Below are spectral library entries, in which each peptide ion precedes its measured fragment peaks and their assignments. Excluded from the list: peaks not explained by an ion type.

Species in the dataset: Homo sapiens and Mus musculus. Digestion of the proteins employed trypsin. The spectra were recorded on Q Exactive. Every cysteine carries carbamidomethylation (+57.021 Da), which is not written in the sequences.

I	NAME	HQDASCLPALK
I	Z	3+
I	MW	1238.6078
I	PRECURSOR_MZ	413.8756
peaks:
	{101.07, 12} imm(Q)
	{110.07, 62} imm(H)
	{129.10, 58} y1-H2O+
	{130.09, 30} y1-NH3+
	{133.04, 57} imm(C(cam))
	{141.10, 13} internal PA-CO
	{147.11, 55} y1+
	{169.10, 65} internal PA
	{214.65, 18} y4++
	{260.20, 39} y2+
	{261.11, 5} b5-H2O++
	{266.13, 28} b2+
	{282.18, 23} internal LPA
	{331.23, 12} y3+
	{381.15, 35} b3+
	{428.29, 100} y4+
	{452.19, 35} b4+
	{521.21, 35} b5-H2O+
	{539.22, 14} b5+
	{541.37, 15} y5+
	{681.24, 19} b6-H2O+
	{699.25, 25} b6+
	{701.40, 7} y6+
Assignment confidence: almost certain